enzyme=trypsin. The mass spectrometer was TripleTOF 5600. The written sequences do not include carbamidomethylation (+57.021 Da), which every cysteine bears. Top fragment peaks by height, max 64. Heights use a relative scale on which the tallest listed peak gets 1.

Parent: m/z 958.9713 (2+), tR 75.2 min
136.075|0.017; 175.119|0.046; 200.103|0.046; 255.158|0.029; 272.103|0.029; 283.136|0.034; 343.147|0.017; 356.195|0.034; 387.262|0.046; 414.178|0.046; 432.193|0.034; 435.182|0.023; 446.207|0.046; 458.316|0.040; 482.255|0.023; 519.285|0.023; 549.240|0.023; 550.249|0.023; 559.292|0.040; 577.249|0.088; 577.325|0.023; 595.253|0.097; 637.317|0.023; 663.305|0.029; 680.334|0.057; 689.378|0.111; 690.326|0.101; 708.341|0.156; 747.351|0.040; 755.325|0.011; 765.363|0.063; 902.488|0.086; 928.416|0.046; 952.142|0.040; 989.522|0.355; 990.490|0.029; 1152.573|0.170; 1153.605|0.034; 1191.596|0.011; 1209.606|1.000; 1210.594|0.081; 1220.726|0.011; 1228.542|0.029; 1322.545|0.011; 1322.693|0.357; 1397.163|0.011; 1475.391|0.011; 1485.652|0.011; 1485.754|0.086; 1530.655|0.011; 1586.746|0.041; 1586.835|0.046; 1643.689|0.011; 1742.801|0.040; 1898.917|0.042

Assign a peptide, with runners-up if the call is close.
AAGMTYIGYSNVCAALVR, probability 99%

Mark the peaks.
[(136.075, "immonium Y"), (175.119, "y(1)"), (200.103, "b(3)"), (414.178, "b(5)-H2O"), (432.193, "b(5)"), (458.316, "y(4)"), (577.249, "b(6)-H2O"), (595.253, "b(6)"), (689.378, "y(6)"), (690.326, "b(7)-H2O"), (708.341, "b(7)"), (747.351, "b(8)-H2O"), (765.363, "b(8)"), (902.488, "y(8)"), (928.416, "b(9)"), (989.522, "y(9)"), (1152.573, "y(10)"), (1191.596, "y(11)-H2O"), (1209.606, "y(11)"), (1322.693, "y(12)"), (1485.754, "y(13)"), (1530.655, "b(15)"), (1742.801, "b(17)")]

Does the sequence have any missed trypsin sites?
There are none.

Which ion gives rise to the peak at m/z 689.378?
m/z: 689.378 | Ion: y(6) | Description: the last 6 residues (CAALVR), charge 1+

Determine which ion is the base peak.
The peak at m/z 1209.606 is assigned to y(11), which represents the last 11 residues (GYSNVCAALVR), charge 1+.

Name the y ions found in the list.
y1, y4, y6, y8, y9, y10, y11, y12 and y13.